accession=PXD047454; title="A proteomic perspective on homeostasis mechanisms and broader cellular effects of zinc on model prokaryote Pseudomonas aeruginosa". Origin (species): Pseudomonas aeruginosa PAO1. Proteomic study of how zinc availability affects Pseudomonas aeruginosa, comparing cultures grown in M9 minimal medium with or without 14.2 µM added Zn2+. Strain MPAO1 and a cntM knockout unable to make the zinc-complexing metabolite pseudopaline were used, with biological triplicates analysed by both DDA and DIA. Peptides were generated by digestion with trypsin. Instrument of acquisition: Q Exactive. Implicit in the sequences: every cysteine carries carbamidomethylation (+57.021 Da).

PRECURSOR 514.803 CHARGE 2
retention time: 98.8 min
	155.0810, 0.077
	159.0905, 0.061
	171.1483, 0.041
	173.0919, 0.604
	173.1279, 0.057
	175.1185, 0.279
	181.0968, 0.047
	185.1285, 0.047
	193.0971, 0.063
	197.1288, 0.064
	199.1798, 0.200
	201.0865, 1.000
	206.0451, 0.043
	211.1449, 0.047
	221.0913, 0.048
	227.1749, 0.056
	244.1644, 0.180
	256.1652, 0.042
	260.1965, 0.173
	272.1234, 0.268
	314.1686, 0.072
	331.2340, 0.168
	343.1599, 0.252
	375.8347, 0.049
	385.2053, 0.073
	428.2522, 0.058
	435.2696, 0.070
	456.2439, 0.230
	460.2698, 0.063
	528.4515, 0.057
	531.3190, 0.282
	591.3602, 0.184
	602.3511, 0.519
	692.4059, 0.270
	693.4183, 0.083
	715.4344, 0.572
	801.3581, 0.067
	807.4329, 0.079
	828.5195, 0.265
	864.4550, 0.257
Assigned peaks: [(260.1965, "y2 +LK"), (331.2340, "y3 +A"), (531.3190, "y5 +AE"), (602.3511, "y6 +A"), (715.4344, "y7 +L"), (828.5195, "y8 +I"), (201.0865, "b2 +AE"), (314.1686, "b3 +I"), (173.0919, "a2"), (185.1285, "int(LA)"), (199.1798, "int(IL-CO)"), (227.1749, "int(IL)"), (256.1652, "int(LAA)"), (272.1234, "int(AAE)"), (343.1599, "int(AAEA)"), (385.2053, "int(LAAE)")]
Proposed peptide: AEILAAEALK
P(correct): 0.99
Formula: C46H81N11O15 | Theoretical neutral mass: 1027.5914 Da | Intensity explained: 65% | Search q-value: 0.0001 | Precursor neutral mass: 1027.591 Da | Order not fixed by the main ion series: A1-E2, A6-E7, L9-K10
Likely interfering peptide: YGDTGVFLR [z=2] - y1 175.1185, b2 221.0913, y3 435.2696, y5 591.3602, y6 692.4059, y7 807.4329, y8 864.4550